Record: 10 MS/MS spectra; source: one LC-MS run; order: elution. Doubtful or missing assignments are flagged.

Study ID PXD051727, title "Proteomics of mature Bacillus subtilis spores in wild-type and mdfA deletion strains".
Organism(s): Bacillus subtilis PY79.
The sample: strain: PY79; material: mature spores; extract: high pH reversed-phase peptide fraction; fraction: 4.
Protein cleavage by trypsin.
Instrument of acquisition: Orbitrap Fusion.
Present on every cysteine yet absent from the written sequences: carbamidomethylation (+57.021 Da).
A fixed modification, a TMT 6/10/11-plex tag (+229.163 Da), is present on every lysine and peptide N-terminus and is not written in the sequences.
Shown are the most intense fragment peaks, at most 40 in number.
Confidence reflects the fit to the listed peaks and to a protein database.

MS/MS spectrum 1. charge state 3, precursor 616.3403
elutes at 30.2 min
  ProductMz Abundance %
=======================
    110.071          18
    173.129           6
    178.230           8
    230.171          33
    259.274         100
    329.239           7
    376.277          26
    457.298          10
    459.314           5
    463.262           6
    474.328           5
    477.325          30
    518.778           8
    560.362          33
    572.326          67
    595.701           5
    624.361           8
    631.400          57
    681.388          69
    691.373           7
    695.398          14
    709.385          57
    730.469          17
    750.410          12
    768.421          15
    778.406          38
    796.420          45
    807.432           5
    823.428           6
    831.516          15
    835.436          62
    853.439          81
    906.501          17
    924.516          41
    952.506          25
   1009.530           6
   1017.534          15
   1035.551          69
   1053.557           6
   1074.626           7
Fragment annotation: y1 +K = 376.277 | y2 +T = 477.325 | y3 +M(+15.99) = 624.361 | y4 +A = 695.398 | b1 +V = 329.239 | b2 +Q = 457.298 | b3 +N(+0.98) = 572.326 | b4 +H = 709.385 | b5 +S = 796.420 | b6 +G = 853.439 | b7 +V = 952.506 | b8 +T = 1053.557 | y2-H2O = 459.314 | y3-CH4SO = 560.362 | y4-CH4SO = 631.400 | y5-CH4SO = 730.469 | y6-CH4SO = 831.516 | b4-H2O = 691.373 | b5-H2O = 778.406 | b6-H2O = 835.436 | b8-H2O = 1035.551 | a4 = 681.388 | a5 = 768.421 | a7 = 924.516 | H immonium = 110.071 | whole tag = 230.171
Likeliest peptide: VQN(+0.98)HSGVTVAM(+15.99)TK, 0.98

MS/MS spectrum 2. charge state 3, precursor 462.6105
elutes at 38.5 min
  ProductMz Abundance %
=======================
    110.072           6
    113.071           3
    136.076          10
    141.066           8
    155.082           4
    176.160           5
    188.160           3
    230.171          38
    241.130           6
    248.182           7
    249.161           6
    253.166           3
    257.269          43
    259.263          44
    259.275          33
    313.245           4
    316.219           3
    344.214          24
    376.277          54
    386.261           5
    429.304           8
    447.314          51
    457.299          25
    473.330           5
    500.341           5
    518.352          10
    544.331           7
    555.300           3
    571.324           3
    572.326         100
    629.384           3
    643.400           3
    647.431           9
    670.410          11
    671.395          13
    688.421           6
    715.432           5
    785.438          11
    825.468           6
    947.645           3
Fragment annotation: y1 +K = 376.277 | y2 +A = 447.314 | y3 +A = 518.352 | y5 +NT(-18.01) = 715.432 | b1 +N = 344.214 | b2 +L = 457.299 | b3 +D = 572.326 | b4 +V = 671.395 | b5 +N = 785.438 | y3-H2O = 500.341 | b3-NH3 = 555.300 | a1 = 316.219 | a2 = 429.304 | a3 = 544.331 | a4 = 643.400 | T(-18.01)A internal = 155.082 | whole tag = 230.171
Likeliest peptide: NLDVNT(-18.01)AAK, 0.90

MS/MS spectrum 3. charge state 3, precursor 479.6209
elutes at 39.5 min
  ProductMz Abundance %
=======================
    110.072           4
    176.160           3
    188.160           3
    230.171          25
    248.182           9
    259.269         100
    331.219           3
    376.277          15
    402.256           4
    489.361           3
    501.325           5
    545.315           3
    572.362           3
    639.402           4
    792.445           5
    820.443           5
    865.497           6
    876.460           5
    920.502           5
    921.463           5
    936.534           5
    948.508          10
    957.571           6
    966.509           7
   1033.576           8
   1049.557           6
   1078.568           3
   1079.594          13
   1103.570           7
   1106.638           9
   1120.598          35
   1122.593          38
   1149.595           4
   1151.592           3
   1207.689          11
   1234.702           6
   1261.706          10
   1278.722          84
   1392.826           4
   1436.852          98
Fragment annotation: y1 +K = 376.277 | y2 +I = 489.361 | y5 +PE(+21.98)Q = 865.497 | y6 +A = 936.534 | y8 +AV = 1106.638 | b1 +T = 331.219 | b2 +A = 402.256 | b3 +V = 501.325 | b4 +A = 572.362 | b6 +PE(+21.98) = 820.443 | b7 +Q = 948.508 | y8-NH3++ = 545.315 | a6 = 792.445 | a7 = 920.502 | p = 1436.852 | whole tag = 230.171
Likeliest peptide: TAVAPEQIK and a sodium ion in place of a proton (+21.982 Da), position not fixed by the fragments, 0.40

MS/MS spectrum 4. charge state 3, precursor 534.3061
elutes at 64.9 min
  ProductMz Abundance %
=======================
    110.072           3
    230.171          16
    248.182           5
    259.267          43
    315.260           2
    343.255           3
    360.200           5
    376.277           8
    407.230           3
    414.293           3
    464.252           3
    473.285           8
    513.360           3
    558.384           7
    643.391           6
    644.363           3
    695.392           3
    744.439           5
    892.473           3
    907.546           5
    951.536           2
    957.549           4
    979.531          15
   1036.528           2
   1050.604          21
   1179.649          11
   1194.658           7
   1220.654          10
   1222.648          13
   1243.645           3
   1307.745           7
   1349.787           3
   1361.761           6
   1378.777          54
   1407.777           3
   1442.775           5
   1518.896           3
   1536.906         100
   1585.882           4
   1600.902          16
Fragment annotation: y1 +K = 376.277 | b1 +L = 343.255 | b2 +A = 414.293 | b3 +V = 513.360 | b7 = 979.531 | y3-CH4SO = 558.384 | y4-CH4SO = 695.392 | y9-CH4SO = 1194.658 | a1 = 315.260 | a7 = 951.536 | p = 1600.902 | whole tag = 230.171
Likeliest peptide: LAVLSEDVM(+15.99)K with a sodium ion in place of a proton (+21.982 Da) (unlocalised), 0.40

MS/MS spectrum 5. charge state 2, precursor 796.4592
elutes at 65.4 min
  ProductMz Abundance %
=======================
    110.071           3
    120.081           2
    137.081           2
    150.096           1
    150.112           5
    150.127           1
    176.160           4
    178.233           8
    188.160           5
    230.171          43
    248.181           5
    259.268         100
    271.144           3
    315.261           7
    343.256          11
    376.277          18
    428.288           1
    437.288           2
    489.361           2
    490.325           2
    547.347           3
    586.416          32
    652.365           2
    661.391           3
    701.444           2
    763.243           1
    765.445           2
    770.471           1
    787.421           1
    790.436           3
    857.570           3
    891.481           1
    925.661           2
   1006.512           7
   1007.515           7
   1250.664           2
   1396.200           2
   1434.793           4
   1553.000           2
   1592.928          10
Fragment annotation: y1 +K = 376.277 | y2 +I = 489.361 | y3 +P = 586.416 | y4 +D = 701.444 | b1 +L = 343.256 | b2 +F = 490.325 | b3 +G = 547.347 | b4 +N = 661.391 | b5 +E = 790.436 | b6 +T = 891.481 | b7 +D = 1006.512 | a1 = 315.261 | F immonium = 120.081 | whole tag = 230.171 | b7 iso1 = 1007.515
Likeliest peptide: LFGNETDPIK, 0.99

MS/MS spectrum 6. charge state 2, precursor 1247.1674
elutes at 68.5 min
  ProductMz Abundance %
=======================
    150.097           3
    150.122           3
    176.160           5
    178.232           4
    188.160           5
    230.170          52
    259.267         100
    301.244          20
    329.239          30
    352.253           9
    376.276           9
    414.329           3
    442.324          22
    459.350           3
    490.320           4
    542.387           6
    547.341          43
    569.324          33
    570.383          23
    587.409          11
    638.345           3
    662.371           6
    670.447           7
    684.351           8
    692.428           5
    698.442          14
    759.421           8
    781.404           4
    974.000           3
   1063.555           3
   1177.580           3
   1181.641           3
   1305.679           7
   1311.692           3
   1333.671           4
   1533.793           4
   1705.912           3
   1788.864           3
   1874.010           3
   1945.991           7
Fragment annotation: y1 +K = 376.276 | y2 +N = 490.320 | y3 +G = 547.341 | b1 +V = 329.239 | b2 +L = 442.324 | b3 +Q = 570.383 | b4 +Q = 698.442 | a1 = 301.244 | a2 = 414.329 | a3 = 542.387 | a4 = 670.447 | whole tag = 230.170
Likeliest peptide: VLQQPNCLEVTISPNGNK, carrying an aluminium ion in place of three protons (+23.958 Da) at an undetermined site, 0.40

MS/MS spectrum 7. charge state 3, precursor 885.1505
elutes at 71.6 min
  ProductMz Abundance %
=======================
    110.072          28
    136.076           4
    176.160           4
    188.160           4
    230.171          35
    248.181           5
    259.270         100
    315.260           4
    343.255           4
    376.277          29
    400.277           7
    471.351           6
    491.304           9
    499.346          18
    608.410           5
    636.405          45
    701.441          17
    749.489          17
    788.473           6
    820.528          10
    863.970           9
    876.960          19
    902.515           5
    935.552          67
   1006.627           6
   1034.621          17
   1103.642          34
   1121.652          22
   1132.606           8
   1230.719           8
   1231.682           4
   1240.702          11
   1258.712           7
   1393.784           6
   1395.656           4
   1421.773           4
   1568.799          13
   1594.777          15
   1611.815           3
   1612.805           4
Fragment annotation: y1 +K = 376.277 | y2 +D = 491.304 | y4 +PI = 701.441 | y5 +S = 788.473 | y6 +N = 902.515 | y8 +TE = 1132.606 | y9 +V = 1231.682 | b1 +L = 343.255 | b2 +G = 400.277 | b3 +V = 499.346 | b4 +H = 636.405 | b5 +I = 749.489 | b6 +A = 820.528 | b7 +D = 935.552 | b8 +V = 1034.621 | b9 +S = 1121.652 | b10 +H = 1258.712 | b11 +Y = 1421.773 | b9-H2O = 1103.642 | b10-H2O = 1240.702 | a1 = 315.260 | a3 = 471.351 | a4 = 608.410 | a8 = 1006.627 | a10 = 1230.719 | a11 = 1393.784 | H immonium = 110.072 | Y immonium = 136.076 | whole tag = 230.171
Likeliest peptide: LGVHIADVSHYVTENSPIDK as its M+1 isotope, 0.99

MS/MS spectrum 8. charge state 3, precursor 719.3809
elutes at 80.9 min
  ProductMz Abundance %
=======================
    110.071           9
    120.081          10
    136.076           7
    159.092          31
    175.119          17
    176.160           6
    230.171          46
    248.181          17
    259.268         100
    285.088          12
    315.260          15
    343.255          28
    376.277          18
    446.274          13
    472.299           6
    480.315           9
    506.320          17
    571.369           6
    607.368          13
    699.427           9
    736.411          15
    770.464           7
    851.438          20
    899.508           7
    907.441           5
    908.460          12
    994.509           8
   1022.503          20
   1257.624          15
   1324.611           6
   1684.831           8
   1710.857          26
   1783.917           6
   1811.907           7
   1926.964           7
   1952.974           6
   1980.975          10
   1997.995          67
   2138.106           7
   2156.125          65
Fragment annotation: -
Likeliest peptide: no confident match

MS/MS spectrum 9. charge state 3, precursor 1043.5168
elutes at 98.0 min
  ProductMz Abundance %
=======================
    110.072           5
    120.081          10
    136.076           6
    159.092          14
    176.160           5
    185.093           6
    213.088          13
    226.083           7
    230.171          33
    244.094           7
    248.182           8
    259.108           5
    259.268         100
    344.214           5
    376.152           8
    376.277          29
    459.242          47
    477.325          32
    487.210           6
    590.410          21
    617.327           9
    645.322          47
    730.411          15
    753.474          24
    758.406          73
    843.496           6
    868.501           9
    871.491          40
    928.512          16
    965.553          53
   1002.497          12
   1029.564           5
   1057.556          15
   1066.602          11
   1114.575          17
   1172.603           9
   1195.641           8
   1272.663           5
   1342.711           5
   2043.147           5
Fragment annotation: y1 +K = 376.277 | y2 +T = 477.325 | y3 +L = 590.410 | y4 +Y = 753.474 | y5 +D = 868.501 | y6 +P = 965.553 | y7 +T = 1066.602 | y8 +E = 1195.641 | y9 +F = 1342.711 | b1 +N = 344.214 | b2 +D = 459.242 | b3 +W = 645.322 | b4 +L = 758.406 | b5 +I = 871.491 | b6 +G = 928.512 | b7 +E = 1057.556 | b8 +G = 1114.575 | a3 = 617.327 | a4 = 730.411 | a5 = 843.496 | a7 = 1029.564 | PD-CO internal = 185.093 | PD internal = 213.088 | NE-H2O internal = 226.083 | NE internal = 244.094 | PDY internal = 376.152 | F immonium = 120.081 | Y immonium = 136.076 | W immonium = 159.092 | whole tag = 230.171
Likeliest peptide: NDWLIGEGWNENQFETPDYLTK as its M+1 isotope, 0.55 / NDWLIGEGWN(+0.98)ENQFETPDYLTK, 0.20 / NDWLIGEGWNEN(+0.98)QFETPDYLTK, 0.15
Either deamidation, or the instrument picked a heavier isotope.

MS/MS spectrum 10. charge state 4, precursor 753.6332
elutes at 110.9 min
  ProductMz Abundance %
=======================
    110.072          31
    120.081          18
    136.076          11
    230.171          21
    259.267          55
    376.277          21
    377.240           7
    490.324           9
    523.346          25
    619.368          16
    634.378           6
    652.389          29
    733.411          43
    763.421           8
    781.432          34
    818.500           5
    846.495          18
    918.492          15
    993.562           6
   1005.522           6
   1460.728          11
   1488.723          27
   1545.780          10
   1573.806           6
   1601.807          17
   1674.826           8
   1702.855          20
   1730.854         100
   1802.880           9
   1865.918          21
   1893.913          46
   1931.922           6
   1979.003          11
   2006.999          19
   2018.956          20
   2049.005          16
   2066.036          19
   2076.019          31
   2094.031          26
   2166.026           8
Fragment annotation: y1 +K = 376.277 | y2 +F = 523.346 | y3 +E = 652.389 | y4 +E = 781.432 | y5 +H = 918.492 | y6 +S = 1005.522 | y11 = 1674.826 | y12 +Q = 1802.880 | y13 +E = 1931.922 | y14 +S = 2018.956 | y15 +F = 2166.026 | b1 +F = 377.240 | b2 +L = 490.324 | b3 +E = 619.368 | b4 +N = 733.411 | b5 +L = 846.495 | b6 +F = 993.562 | b10 = 1488.723 | b11 +I = 1601.807 | b12 +E = 1730.854 | b13 +Y = 1893.913 | b14 +L = 2006.999 | b15 +S = 2094.031 | y3-H2O = 634.378 | y4-H2O = 763.421 | b15-H2O = 2076.019 | a5 = 818.500 | a10 = 1460.728 | a11 = 1573.806 | a12 = 1702.855 | a13 = 1865.918 | a14 = 1979.003 | a15 = 2066.036 | H immonium = 110.072 | F immonium = 120.081 | Y immonium = 136.076 | whole tag = 230.171
Likeliest peptide: FLENLFSEQEIEYLSHEEFK and a sodium ion in place of a proton (+21.982 Da), position not fixed by the fragments, 0.90